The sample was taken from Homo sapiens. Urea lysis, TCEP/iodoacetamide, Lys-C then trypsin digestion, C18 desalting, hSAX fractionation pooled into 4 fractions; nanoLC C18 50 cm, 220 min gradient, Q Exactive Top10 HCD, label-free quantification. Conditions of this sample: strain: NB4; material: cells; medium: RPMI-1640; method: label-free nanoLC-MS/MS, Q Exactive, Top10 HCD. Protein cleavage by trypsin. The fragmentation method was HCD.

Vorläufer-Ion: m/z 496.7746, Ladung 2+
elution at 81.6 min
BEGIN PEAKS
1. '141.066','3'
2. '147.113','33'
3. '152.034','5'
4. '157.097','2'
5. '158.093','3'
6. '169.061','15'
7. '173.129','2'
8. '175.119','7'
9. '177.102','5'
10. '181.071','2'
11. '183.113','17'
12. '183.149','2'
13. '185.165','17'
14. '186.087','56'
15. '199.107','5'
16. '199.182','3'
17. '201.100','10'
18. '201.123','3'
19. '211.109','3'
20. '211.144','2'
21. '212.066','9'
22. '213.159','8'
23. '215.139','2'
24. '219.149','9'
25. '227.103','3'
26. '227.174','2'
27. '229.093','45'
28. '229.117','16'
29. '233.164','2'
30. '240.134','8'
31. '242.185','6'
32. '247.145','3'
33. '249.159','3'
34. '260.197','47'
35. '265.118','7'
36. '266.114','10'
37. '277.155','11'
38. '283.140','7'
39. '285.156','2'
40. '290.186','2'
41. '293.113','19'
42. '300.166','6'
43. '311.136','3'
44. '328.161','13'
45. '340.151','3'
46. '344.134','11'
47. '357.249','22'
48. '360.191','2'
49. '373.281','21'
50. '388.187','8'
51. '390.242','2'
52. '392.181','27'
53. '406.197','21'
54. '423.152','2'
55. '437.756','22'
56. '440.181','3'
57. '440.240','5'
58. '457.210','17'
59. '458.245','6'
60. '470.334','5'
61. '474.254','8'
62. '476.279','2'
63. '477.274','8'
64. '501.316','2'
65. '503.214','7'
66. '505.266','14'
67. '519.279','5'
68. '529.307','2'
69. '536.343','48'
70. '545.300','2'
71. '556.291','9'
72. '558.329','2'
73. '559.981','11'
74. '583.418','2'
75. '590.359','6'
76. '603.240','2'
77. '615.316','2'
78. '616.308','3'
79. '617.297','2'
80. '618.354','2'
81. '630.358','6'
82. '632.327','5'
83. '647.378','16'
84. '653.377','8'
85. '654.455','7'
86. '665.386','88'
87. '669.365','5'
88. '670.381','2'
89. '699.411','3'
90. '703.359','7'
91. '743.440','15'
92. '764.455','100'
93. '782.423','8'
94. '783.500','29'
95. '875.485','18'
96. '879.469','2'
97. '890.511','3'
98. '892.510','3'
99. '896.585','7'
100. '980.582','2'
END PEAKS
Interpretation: [Carbamyl]-GQVEYLLK [99%]
Modifications: carbamylation on the N-terminus; Theoretical neutral mass: 991.5338 Da; Precursor error: +0.8 ppm; Cleavages seen: 7 of 7; Source protein: Chromobox protein homolog 5 (CBX5, P45973); Neutral mass: 991.535 Da; Stretches of unproven order: none
Interpreted peaks: 147.113 -> y1 +K | 260.197 -> y2 +L | 373.281 -> y3 +L | 536.343 -> y4 +Y | 665.386 -> y5 +E | 764.455 -> y6 +V | 892.510 -> y7 +Q | 229.093 -> b2 +[Carbamyl]-GQ | 328.161 -> b3 +V | 242.185 -> y2-H2O | 647.378 -> y5-H2O | 875.485 -> y7-NH3 | 437.756 -> y7-H2O++ | 212.066 -> b2-NH3 | 311.136 -> b3-NH3 | 440.181 -> b4-NH3 | 603.240 -> b5-NH3 | 201.100 -> a2 | 300.166 -> a3 | 199.182 -> internal-LL-CO | 201.123 -> internal-VE-CO | 211.109 -> internal-VE-H2O | 227.174 -> internal-LL | 229.117 -> internal-VE | 249.159 -> internal-YL-CO | 265.118 -> internal-EY-CO | 277.155 -> internal-YL | 293.113 -> internal-EY | 388.187 -> internal-EYL-H2O | 392.181 -> internal-VEY | 406.197 -> internal-EYL | 505.266 -> internal-VEYL | 519.279 -> internal-EYLL